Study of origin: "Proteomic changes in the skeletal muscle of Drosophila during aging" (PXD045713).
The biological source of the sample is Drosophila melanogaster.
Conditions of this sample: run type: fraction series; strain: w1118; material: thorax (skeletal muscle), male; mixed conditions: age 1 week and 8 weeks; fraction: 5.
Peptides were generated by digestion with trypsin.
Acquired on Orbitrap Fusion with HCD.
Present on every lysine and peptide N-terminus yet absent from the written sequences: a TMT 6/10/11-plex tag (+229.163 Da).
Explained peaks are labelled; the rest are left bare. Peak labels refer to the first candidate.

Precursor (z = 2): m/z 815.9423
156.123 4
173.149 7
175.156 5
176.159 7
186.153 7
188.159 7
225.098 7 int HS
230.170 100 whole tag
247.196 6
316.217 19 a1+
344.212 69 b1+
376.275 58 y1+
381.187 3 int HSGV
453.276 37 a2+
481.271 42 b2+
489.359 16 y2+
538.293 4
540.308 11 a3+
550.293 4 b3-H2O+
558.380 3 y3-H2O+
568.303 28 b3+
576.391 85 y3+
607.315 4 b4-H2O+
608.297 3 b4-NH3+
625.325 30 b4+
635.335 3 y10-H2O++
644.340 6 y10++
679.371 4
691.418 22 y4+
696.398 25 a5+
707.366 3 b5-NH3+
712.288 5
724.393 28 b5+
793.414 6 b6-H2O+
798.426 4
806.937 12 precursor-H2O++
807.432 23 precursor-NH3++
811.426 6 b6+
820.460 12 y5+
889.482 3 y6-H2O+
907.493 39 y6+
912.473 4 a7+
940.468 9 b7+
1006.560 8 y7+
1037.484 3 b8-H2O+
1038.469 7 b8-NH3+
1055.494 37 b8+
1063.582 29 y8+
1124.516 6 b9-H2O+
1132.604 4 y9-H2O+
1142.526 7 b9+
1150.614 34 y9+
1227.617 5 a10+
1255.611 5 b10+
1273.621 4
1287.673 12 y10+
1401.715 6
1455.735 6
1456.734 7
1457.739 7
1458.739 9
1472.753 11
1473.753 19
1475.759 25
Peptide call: NHSGVSEDSLK, probability 99%
Chemical formula: C63[13C]8H117N17[15N]2O24
Calculated mass: 1629.8728 Da
Precursor mass error: -1.7 ppm
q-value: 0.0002